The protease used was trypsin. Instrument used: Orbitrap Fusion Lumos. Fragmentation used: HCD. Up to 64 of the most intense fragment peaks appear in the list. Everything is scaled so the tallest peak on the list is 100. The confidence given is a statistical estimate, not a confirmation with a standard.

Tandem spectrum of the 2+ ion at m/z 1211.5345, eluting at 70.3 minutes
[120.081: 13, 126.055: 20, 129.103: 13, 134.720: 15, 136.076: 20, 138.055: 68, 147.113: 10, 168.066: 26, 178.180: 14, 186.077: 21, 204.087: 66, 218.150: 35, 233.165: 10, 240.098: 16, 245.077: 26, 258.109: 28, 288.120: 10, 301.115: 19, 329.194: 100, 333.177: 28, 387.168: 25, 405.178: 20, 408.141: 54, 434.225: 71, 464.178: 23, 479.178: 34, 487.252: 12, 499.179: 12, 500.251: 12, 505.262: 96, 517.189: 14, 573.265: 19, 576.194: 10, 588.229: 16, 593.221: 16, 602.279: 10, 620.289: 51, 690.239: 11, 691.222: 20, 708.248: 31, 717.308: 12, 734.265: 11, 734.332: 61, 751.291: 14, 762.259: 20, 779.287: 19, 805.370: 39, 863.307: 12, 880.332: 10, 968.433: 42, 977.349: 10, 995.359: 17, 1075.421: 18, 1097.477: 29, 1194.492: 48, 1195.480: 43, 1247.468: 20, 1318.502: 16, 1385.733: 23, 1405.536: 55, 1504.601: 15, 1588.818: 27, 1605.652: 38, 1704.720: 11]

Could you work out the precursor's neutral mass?
Take the m/z, subtract 1.00728, multiply what remains by 2, and you get 2421.054 Da.

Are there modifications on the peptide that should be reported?
No modification to report.

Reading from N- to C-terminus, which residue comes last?
R, arginine.

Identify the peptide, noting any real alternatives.
1. EQFIEAVTVSAGDEEEDEDGPR (firm)

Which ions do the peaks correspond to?
immonium F = 120.081, b2-H2O = 240.098, b2 = 258.109, y3 = 329.194, b3-H2O = 387.168, b3 = 405.178, b4-H2O = 500.251, y5 = 573.265, y9 = 1075.421, y11 = 1247.468, y12 = 1318.502, y13 = 1405.536, y14 = 1504.601, y15 = 1605.652, y16 = 1704.720

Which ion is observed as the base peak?
You are looking at y3 at m/z 329.194, which corresponds to the last 3 residues (GPR), charge 1+.

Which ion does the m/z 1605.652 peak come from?
The annotation at m/z 1605.652 is y15, which stands for the last 15 residues (TVSAGDEEEDEDGPR), charge 1+.

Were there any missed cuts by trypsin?
Missed cleavages: none.